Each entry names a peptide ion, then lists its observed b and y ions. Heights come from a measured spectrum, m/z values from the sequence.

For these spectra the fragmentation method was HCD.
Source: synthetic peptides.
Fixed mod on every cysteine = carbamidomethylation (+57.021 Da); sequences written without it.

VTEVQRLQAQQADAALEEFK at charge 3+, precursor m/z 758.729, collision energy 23
```
201.123,0.46 [b2]
294.181,0.08 [y2]
330.166,0.23 [b3]
429.234,0.15 [b4]
477.772,0.15 [b8 2+]
513.291,0.15 [b9 2+]
552.266,0.23 [y4]
561.277,0.08 [y10 2+]
577.320,0.38 [b10 2+]
625.307,0.08 [y11 2+]
641.349,0.54 [b11 2+]
660.825,0.15 [y12 2+]
665.350,0.23 [y5]
676.868,0.46 [b12 2+]
713.394,0.08 [b6]
724.854,0.08 [y13 2+]
734.381,0.15 [b13 2+]
736.388,0.23 [y6]
805.418,0.15 [b15 2+]
807.425,0.31 [y7]
826.478,0.23 [b7]
859.447,0.23 [y15 2+]
922.452,0.69 [y8]
923.476,1.00 [y16 2+]
954.537,0.31 [b8]
973.010,0.46 [y17 2+]
993.489,0.69 [y9]
1025.574,0.23 [b9]
1037.532,0.85 [y18 2+]
1088.056,0.23 [y19 2+]
1121.547,0.38 [y10]
1153.632,0.15 [b10]
1320.643,0.08 [y12]
```

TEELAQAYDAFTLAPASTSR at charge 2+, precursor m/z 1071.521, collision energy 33
```
175.119,0.69 [y1]
231.098,0.81 [b2]
360.140,0.74 [b3]
450.231,0.11 [y4]
473.224,0.16 [b4]
544.261,0.14 [b5]
618.321,1.00 [y6]
689.358,0.52 [y7]
802.442,0.17 [y8]
903.489,0.37 [y9]
1050.558,0.26 [y10]
1121.595,0.38 [y11]
1236.622,0.37 [y12]
1399.685,0.25 [y13]
1470.722,0.30 [y14]
```

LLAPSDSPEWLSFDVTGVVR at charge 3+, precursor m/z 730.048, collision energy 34
```
175.119,0.31 [y1]
227.175,0.45 [b2]
274.187,0.08 [y2]
298.213,0.09 [b3]
373.256,0.05 [y3]
430.277,0.25 [y4]
531.325,0.47 [y5]
597.324,0.03 [b6]
630.393,0.39 [y6]
684.356,0.07 [b7]
745.420,0.59 [y7]
892.489,0.42 [y8]
910.452,0.25 [b9]
945.965,0.02 [y17 2+]
979.521,1.00 [y9]
1092.605,0.24 [y10]
1096.531,0.15 [b10]
1209.615,0.02 [b11]
1278.684,0.05 [y11]
1407.727,0.03 [y12]
1504.779,0.05 [y13]
```

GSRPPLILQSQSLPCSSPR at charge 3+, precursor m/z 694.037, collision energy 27
```
175.119,0.01 [y1]
272.172,0.04 [y2]
301.162,0.04 [b3]
352.163,0.27 [y6 2+]
359.204,0.03 [y3]
361.221,0.03 [b7 2+]
398.215,0.02 [b4]
408.705,0.03 [y7 2+]
417.763,0.10 [b8 2+]
446.236,0.03 [y4]
481.793,0.12 [b9 2+]
525.309,0.09 [b10 2+]
559.767,0.02 [y10 2+]
589.338,0.04 [b11 2+]
606.266,0.05 [y5]
608.352,0.09 [b6]
632.854,0.14 [b12 2+]
689.396,0.09 [b13 2+]
703.319,1.00 [y6]
721.436,0.31 [b7]
816.403,0.12 [y7]
834.520,0.18 [b8]
890.475,0.01 [y16 2+]
903.435,0.30 [y8]
962.578,0.12 [b9]
1031.494,0.08 [y9]
1049.610,0.04 [b10]
1118.526,0.15 [y10]
1177.669,0.02 [b11]
1246.584,0.04 [y11]
1264.701,0.02 [b12]
1377.785,0.06 [b13]
```

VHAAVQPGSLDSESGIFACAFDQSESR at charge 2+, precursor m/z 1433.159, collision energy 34
```
175.119,0.13 [y1]
237.135,0.80 [b2]
262.151,0.12 [y2]
308.172,1.00 [b3]
379.209,0.90 [b4]
478.226,0.09 [y4]
478.277,0.49 [b5]
606.284,0.42 [y5]
606.336,0.41 [b6]
868.380,0.10 [y7]
939.417,0.11 [y8]
1099.447,0.14 [y9]
1130.495,0.06 [y21 2+]
1170.484,0.14 [y10]
1317.553,0.23 [y11]
1487.658,0.08 [y13]
1574.690,0.13 [y14]
1790.765,0.14 [y16]
1905.792,0.06 [y17]
```

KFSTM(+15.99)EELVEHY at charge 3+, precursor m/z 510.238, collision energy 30
```
182.081,0.65 [y1]
274.129,0.13 [y4 2+]
276.171,0.13 [b2]
306.147,0.09 [b5 2+]
319.140,0.96 [y2]
330.671,0.11 [y5 2+]
363.203,0.07 [b3]
370.668,0.19 [b6 2+]
435.189,0.08 [b7 2+]
448.183,0.58 [y3]
464.250,0.30 [b4]
491.731,0.03 [b8 2+]
533.232,0.03 [y8 2+]
547.251,0.97 [y4]
611.286,0.30 [b5]
660.335,1.00 [y5]
740.328,0.47 [b6]
789.378,0.20 [y6]
869.371,0.43 [b7]
918.420,0.16 [y7]
982.455,0.08 [b8]
```

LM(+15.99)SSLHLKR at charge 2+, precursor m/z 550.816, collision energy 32
```
175.119,0.30 [y1]
261.127,0.16 [b2]
277.182,0.04 [y4 2+]
303.214,0.16 [y2]
348.159,0.03 [b3]
377.240,0.05 [y6 2+]
416.298,0.16 [y3]
420.756,0.21 [y7 2+]
494.274,0.44 [y8 2+]
553.357,0.27 [y4]
666.441,0.15 [y5]
685.334,0.05 [b6]
753.473,0.19 [y6]
798.418,0.03 [b7]
840.505,1.00 [y7]
926.513,0.04 [b8]
987.540,0.07 [y8]
```

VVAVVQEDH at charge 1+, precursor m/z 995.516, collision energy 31
```
156.077,0.27 [y1]
199.144,0.22 [b2]
270.181,1.00 [b3]
271.104,0.28 [y2]
369.250,0.97 [b4]
400.146,0.29 [y3]
468.318,0.18 [b5]
528.205,0.43 [y4]
627.273,0.59 [y5]
725.419,0.08 [b7]
726.342,0.17 [y6]
797.379,0.32 [y7]
840.446,0.12 [b8]
```

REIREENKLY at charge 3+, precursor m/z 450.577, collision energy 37
```
182.081,0.25 [y1]
278.172,0.06 [b4 2+]
286.151,0.11 [b2]
295.165,0.03 [y2]
342.693,0.04 [b5 2+]
399.235,0.05 [b3]
407.214,0.14 [b6 2+]
464.236,0.23 [b7 2+]
528.283,1.00 [b8 2+]
584.825,0.04 [b9 2+]
813.421,0.02 [b6]
927.464,0.02 [b7]
```

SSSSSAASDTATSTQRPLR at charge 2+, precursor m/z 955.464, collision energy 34
```
175.071,0.04 [b2]
175.119,0.18 [y1]
385.256,0.21 [y3]
565.817,1.00 [y10 2+]
623.331,0.03 [y11 2+]
666.847,0.05 [y12 2+]
737.884,0.10 [y14 2+]
780.301,0.04 [b9]
781.400,0.05 [y15 2+]
868.432,0.05 [y17 2+]
911.948,0.06 [y18 2+]
1029.580,0.04 [y9]
1130.628,0.11 [y10]
1245.655,0.04 [y11]
1332.687,0.07 [y12]
1525.672,0.05 [b16]
```

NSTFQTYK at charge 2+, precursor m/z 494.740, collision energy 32
```
147.113,0.74 [y1]
202.082,0.34 [b2]
310.176,0.30 [y2]
343.679,0.12 [y5 2+]
411.224,0.54 [y3]
539.282,0.37 [y4]
686.351,1.00 [y5]
787.398,0.64 [y6]
874.430,0.22 [y7]
```

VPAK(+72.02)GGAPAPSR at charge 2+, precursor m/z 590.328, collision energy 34
```
175.119,0.34 [y1]
197.128,0.17 [b2]
262.151,0.11 [y2]
268.166,0.09 [b3]
359.204,0.09 [y3]
430.241,0.02 [y4]
456.749,0.06 [y9 2+]
468.282,0.08 [b4]
492.267,0.02 [y10 2+]
527.294,0.52 [y5]
540.793,0.71 [y11 2+]
598.331,0.06 [y6]
653.362,0.04 [b7]
655.352,0.18 [y7]
712.374,1.00 [y8]
912.490,0.37 [y9]
983.527,0.48 [y10]
1080.580,0.09 [y11]
```

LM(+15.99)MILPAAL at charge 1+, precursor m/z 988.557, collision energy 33
```
203.139,0.04 [y2]
261.127,0.51 [b2]
274.176,0.03 [y3]
371.229,0.47 [y4]
392.167,1.00 [b3]
484.313,0.16 [y5]
505.251,0.58 [b4]
618.335,0.07 [b5]
786.425,0.02 [b7]
857.462,0.02 [b8]
```

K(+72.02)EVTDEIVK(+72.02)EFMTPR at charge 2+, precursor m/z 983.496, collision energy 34
```
175.119,0.37 [y1]
272.172,0.36 [y2]
330.166,1.00 [b2]
373.219,0.20 [y3]
429.234,0.65 [b3]
504.260,0.15 [y4]
530.282,0.15 [b4]
645.309,0.06 [b5]
651.328,0.37 [y5]
774.352,0.11 [b6]
780.371,0.38 [y6]
887.436,0.11 [b7]
980.487,0.74 [y7]
1079.555,0.85 [y8]
1192.639,0.54 [y9]
1321.682,0.46 [y10]
1436.709,0.48 [y11]
1537.757,0.81 [y12]
1636.825,0.54 [y13]
1765.868,0.07 [y14]
```